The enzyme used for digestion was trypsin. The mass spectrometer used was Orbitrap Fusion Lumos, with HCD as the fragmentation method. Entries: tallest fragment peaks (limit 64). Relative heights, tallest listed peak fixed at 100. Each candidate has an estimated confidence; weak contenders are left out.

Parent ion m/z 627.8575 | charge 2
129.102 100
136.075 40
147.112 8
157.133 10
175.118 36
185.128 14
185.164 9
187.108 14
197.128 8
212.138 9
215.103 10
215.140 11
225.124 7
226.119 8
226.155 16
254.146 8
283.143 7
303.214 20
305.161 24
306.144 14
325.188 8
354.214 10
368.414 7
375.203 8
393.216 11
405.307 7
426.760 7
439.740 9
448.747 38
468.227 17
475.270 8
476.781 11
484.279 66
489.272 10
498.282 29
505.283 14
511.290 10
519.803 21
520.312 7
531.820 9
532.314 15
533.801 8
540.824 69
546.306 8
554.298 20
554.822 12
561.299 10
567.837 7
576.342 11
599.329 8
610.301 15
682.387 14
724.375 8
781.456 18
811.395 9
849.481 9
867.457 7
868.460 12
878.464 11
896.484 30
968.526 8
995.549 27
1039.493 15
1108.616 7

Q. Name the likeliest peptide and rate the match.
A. KPQAEKVDVIAG
Chance of being right: 99%

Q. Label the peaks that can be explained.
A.
226.155 b2
354.214 b3
439.740 b8-H2O^2
448.747 b8^2
489.272 b9-H2O^2
498.282 b9^2
546.306 b10-NH3^2
554.298 b5
554.822 b10^2
682.387 b6
781.456 b7
878.464 b8-H2O
896.484 b8
995.549 b9

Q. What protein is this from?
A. Bromodomain-containing protein 4 (BRD4, O60885), residues 680 to 691.

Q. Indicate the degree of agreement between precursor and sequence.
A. That is an error of +2.0 ppm, since the calculated m/z is 627.8563.

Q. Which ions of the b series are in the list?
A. b2, b3, b5, b6, b7, b8, b9 and b10.

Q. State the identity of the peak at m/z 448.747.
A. m/z 448.747 corresponds to b8^2, i.e. the first 8 residues (KPQAEKVD), charge 2+.